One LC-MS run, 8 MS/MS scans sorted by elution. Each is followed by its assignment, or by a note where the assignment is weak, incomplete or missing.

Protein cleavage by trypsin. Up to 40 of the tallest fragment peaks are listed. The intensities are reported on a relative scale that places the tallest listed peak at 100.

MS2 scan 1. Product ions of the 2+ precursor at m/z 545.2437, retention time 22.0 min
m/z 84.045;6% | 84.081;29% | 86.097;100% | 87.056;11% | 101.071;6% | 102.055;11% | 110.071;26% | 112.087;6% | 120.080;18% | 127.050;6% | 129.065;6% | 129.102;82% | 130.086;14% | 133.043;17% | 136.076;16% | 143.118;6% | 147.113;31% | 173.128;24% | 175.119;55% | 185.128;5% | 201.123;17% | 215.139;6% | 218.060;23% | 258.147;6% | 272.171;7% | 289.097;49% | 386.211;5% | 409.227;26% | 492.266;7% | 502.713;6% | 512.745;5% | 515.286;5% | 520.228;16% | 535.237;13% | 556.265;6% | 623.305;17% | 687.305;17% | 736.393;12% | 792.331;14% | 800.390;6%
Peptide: C(cam)GALMM(ox)PHR via the M+1 peak, probability 95%
Mods: carbamidomethylation on C1 and oxidation on M6
Chemical formula: C43H73N15O12S3
Calculated mass: 1087.4725 Da
Labelled peaks: {"175.119": "y1", "409.227": "y3", "556.265": "y4", "687.305": "y5", "800.390": "y6", "218.060": "b2", "289.097": "b3", "492.266": "y4-CH4SO", "623.305": "y5-CH4SO", "736.393": "y6-CH4SO", "133.043": "a1", "512.745": "precursor-CH4SO^2", "101.071": "internal-GA-CO", "129.065": "internal-GA", "185.128": "internal-AL", "86.097": "immonium L/I", "110.071": "immonium H", "112.087": "immonium R-NH3"}

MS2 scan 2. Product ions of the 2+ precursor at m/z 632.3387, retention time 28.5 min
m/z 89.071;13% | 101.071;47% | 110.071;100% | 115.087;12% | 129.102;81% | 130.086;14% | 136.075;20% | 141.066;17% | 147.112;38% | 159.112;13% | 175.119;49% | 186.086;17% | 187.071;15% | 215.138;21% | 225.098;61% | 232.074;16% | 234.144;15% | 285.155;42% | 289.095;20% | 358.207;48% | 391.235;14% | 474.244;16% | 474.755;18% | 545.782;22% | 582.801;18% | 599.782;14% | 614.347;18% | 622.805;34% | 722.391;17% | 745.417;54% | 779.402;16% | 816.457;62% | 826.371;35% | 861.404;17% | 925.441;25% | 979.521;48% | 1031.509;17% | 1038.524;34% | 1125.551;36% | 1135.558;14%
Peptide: VGQYAAEIRD(me)K, probability 45%; alternatively VGQYAAE(me)IRDK, probability 25%; alternatively VGQYAAEIR(me)DK, probability 20%
Labelled peaks, taking the likeliest candidate: {"147.112": "y1", "745.417": "y6", "816.457": "y7", "979.521": "y8", "582.801": "y10^2", "285.155": "b3", "130.086": "y1-NH3", "545.782": "y9-NH3^2", "129.102": "a2", "101.071": "immonium Q", "136.075": "immonium Y"}

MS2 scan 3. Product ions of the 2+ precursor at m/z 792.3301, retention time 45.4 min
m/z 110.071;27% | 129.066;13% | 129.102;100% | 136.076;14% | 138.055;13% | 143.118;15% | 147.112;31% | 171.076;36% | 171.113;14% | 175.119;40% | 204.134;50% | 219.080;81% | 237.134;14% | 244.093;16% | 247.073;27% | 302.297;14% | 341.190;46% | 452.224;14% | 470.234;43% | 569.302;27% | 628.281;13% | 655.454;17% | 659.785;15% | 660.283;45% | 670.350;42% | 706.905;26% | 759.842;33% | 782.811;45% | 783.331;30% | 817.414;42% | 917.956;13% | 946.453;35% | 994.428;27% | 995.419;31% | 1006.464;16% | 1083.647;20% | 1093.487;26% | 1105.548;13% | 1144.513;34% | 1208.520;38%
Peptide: DMQDM(ox)EFTVEHGK via the M+1 peak, probability 99%
Mods: oxidation on M5
Chemical formula: C65H99N17O25S2
Calculated mass: 1581.6439 Da
Labelled peaks: {"147.112": "y1", "204.134": "y2", "341.190": "y3", "470.234": "y4", "569.302": "y5", "670.350": "y6", "817.414": "y7", "946.453": "y8", "1093.487": "y9", "1208.520": "y10", "247.073": "b2", "129.102": "y1-H2O", "452.224": "y4-H2O", "659.785": "y11-H2O^2", "660.283": "y11-NH3^2", "219.080": "a2", "782.811": "precursor-H2O^2", "244.093": "internal-QD", "110.071": "immonium H"}

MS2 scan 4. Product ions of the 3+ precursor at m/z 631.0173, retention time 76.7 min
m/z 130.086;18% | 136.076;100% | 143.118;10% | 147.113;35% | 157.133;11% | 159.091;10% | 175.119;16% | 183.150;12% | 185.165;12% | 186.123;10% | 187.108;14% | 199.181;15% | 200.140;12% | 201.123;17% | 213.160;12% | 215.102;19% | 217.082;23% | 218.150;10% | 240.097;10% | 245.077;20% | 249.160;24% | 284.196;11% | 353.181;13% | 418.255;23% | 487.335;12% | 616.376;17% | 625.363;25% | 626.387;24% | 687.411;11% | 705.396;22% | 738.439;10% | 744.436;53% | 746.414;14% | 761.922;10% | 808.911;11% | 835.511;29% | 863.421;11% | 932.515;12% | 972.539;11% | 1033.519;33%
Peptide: KAELIAYEDLGAEALRK via the M+1 peak, probability 99%
Mods: none
Chemical formula: C84H140N22O27
Calculated mass: 1889.0258 Da
Labelled peaks: {"147.113": "y1", "487.335": "y4", "616.376": "y5", "687.411": "y6", "744.436": "y7", "972.539": "y9", "200.140": "b2", "626.387": "b6", "1033.519": "b9", "130.086": "y1-NH3", "217.082": "internal-ED-CO", "245.077": "internal-ED", "136.076": "immonium Y"}

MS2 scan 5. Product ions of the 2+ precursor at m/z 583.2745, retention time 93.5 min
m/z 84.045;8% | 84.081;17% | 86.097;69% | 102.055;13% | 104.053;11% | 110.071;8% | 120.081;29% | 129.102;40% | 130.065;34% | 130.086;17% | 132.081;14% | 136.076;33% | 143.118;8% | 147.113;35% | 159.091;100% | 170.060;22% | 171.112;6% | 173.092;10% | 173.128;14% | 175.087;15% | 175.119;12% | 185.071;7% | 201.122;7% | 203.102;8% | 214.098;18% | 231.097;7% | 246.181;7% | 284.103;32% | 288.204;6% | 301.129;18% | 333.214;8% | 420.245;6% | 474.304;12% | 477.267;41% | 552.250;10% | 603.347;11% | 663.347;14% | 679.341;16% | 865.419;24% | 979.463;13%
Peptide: WNWW(ox)GSSVK, probability 40%; alternatively WNW(ox)WGSSVK, probability 35%
Labelled peaks, taking the likeliest candidate: {"147.113": "y1", "246.181": "y2", "333.214": "y3", "420.245": "y4", "477.267": "y5", "679.341": "y6", "865.419": "y7", "979.463": "y8", "301.129": "b2", "129.102": "y1-H2O", "130.086": "y1-NH3", "284.103": "b2-NH3", "84.081": "immonium K-NH3", "159.091": "immonium W"}

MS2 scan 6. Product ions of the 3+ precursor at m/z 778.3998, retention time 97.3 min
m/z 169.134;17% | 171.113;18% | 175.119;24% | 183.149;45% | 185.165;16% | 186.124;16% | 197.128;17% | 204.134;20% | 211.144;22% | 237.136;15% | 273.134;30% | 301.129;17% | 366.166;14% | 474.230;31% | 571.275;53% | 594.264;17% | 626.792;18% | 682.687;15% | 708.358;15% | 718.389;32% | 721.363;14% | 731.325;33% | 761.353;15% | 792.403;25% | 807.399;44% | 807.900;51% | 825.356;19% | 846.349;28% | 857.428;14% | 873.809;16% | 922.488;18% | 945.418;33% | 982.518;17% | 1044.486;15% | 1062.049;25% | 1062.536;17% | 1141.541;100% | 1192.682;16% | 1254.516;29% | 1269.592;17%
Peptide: PIADKLQQGLQPVVDHATC(cam)SR, probability 90%
Mods: carbamidomethylation on C19
Chemical formula: C99H165N31O32S
Calculated mass: 2332.1958 Da
Precursor mass error: -7.8 ppm
Labelled peaks: {"175.119": "y1", "594.264": "y5", "731.325": "y6", "366.166": "y6^2", "846.349": "y7", "945.418": "y8", "1044.486": "y9", "1141.541": "y10", "571.275": "y10^2", "1269.592": "y11", "708.358": "y19^3", "211.144": "b2", "626.792": "y11-NH3^2", "183.149": "a2", "169.134": "internal-PV-CO", "171.113": "internal-GL", "197.128": "internal-PV"}

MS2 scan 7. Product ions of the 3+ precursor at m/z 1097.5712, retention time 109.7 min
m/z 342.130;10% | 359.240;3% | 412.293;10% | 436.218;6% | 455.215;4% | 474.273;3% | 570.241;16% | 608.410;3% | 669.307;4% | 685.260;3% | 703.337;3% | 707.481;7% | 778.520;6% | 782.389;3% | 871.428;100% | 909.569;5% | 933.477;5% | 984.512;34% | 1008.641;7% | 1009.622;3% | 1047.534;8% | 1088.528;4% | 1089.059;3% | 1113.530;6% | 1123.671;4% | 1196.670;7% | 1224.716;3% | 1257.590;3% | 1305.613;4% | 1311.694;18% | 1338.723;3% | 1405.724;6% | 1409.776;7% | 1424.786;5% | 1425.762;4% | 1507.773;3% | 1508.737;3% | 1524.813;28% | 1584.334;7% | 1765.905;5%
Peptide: KLGIPVVAMVDTNADPDEIDVIIPANDDAIR via the M+1 peak, probability 99%
Mods: none
Chemical formula: C143H237N37O49S
Calculated mass: 3288.6912 Da
Labelled peaks: {"359.240": "y3", "474.273": "y4", "703.337": "y6", "871.428": "y8", "436.218": "y8^2", "984.512": "y9", "1196.670": "y11", "1311.694": "y12", "1424.786": "y13", "1765.905": "y16", "412.293": "b4", "608.410": "b6", "707.481": "b7", "778.520": "b8", "909.569": "b9", "1008.641": "b10", "1123.671": "b11", "1224.716": "b12", "1338.723": "b13", "1409.776": "b14", "1524.813": "b15", "933.477": "b18^2", "1047.534": "b20^2", "1507.773": "b15-NH3", "1088.528": "b21-NH3^2", "342.130": "internal-PDE", "455.215": "internal-PDEI", "570.241": "internal-PDEID", "669.307": "internal-PDEIDV"}

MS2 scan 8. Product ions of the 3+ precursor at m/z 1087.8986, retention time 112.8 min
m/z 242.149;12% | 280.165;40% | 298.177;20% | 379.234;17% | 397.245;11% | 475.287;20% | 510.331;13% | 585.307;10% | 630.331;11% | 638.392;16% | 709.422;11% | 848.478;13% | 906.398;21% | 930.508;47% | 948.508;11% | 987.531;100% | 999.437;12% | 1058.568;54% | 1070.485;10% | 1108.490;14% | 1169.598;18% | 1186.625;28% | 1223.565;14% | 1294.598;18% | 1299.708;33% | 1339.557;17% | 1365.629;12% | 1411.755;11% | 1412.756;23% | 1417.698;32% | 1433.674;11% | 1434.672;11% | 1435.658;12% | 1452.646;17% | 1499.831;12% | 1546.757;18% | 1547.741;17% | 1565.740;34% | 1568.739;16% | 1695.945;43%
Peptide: VGMTQIFNEDGM(ox)LIPVTVLQAGPC(cam)VVTQVK via the M+1 peak, probability 80%; alternatively VGM(ox)TQIFNEDGMLIPVTVLQAGPC(cam)VVTQVK via the M+1 peak, probability 5%
Labelled peaks, taking the likeliest candidate: {"475.287": "y4", "930.508": "y8", "987.531": "y9", "1058.568": "y10", "1186.625": "y11", "1299.708": "y12", "1499.831": "y14", "1695.945": "y16", "848.478": "y16^2", "630.331": "b6", "1339.557": "b12", "1452.646": "b13", "1565.740": "b14", "1169.598": "y11-NH3", "585.307": "y11-NH3^2", "242.149": "internal-QI", "280.165": "internal-PVT-H2O", "298.177": "internal-PVT", "397.245": "internal-PVTV", "510.331": "internal-PVTVL", "638.392": "internal-PVTVLQ"}